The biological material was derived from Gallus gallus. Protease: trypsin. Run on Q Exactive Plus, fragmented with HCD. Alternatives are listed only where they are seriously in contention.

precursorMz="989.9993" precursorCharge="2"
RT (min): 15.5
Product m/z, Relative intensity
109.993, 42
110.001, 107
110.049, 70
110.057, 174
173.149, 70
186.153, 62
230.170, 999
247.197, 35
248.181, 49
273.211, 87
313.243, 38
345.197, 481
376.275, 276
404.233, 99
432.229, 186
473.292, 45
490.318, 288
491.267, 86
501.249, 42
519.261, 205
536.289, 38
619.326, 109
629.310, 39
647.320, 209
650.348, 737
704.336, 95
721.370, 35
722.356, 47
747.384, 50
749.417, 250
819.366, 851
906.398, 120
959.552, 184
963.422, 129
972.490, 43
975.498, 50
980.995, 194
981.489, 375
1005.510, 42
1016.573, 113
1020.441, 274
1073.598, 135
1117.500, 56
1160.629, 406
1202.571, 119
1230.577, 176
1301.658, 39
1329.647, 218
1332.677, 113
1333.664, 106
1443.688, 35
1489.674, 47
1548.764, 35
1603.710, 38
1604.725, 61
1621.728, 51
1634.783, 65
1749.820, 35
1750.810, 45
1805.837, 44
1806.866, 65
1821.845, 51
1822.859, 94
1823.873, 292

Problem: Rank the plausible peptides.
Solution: [+229.1629]-DSSQGDSGGPLVC[+57.0215]NK[+229.1629]
Match probability: 0.99

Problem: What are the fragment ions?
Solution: 230.170: tag ion; 345.197: b1; 376.275: y1; 404.233: a2; 432.229: b2; 473.292: y2-NH3; 490.318: y2; 491.267: a3; 501.249: b3-H2O; 519.261: b3; 619.326: a4; 629.310: b4-H2O; 647.320: b4; 650.348: y3; 704.336: b5; 722.356: y12-NH3^2+; 749.417: y4; 819.366: b6; 906.398: b7; 959.552: y6; 963.422: b8; 980.995: precursor-H2O^2+; 981.489: precursor-NH3^2+; 1016.573: y7; 1020.441: b9; 1073.598: y8; 1117.500: b10; 1160.629: y9; 1230.577: b11; 1301.658: a12; 1329.647: b12; 1332.677: y11; 1489.674: b13; 1603.710: b14; 1604.725: b14 iso1; 1634.783: y14

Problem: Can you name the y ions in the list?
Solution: y1, y2, y3, y4, y6, y7, y8, y9, y11 and y14.

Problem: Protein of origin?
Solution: Cathepsin G (CTSG, A0A8V1A7C1), residues 198 to 212.

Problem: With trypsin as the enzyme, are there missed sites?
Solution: No missed sites.